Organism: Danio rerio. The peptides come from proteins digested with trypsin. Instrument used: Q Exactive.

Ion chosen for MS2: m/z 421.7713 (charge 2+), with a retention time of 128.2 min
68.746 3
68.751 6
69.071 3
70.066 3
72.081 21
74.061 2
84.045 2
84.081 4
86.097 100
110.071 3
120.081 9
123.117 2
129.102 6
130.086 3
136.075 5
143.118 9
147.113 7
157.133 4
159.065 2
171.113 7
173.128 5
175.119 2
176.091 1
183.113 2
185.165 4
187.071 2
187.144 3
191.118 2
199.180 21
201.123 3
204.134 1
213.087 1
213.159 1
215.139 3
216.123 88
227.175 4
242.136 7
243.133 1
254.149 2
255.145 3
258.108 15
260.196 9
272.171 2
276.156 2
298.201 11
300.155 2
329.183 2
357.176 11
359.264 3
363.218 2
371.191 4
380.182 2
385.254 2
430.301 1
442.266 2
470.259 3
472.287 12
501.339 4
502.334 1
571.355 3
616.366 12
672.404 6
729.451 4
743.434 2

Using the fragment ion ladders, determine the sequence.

The precursor has m/z 421.7713 and charge 2+, which gives a neutral mass of 841.528 Da.

Take water plus a proton (19.018) as the start and read the y series from the C-terminus:
y1 147.113: +128.095 = K
y2 260.196: +113.083 = L/I
y3 359.264: +99.068 = V
y4 430.301: +71.037 = A
y5 501.339: +71.038 = A
y6 616.366: +115.027 = D
y7 729.451: +113.085 = L/I
The gap from the last y ion to the whole peptide (MH+) is 113.08, which corresponds to L/I

The spectrum is assigned to ILDAAVIK, calculated mass 841.527 Da. The masses do not tell L from I, so that choice is not read from the ladders.

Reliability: 99%
Identified fragments: y1 +K at 147.11, y2 +I at 260.20, y3 +V at 359.26, y4 +A at 430.30, y5 +A at 501.34, y6 +D at 616.37, y7 +L at 729.45, b2 +IL at 227.18, y1-H2O at 129.10, y1-NH3 at 130.09, a2 at 199.18, int DAA at 258.11, int LDA at 300.16, int DAAV at 357.18, int LDAA at 371.19, imm(V) at 72.08, imm(K-NH3) at 84.08, imm(L/I) at 86.10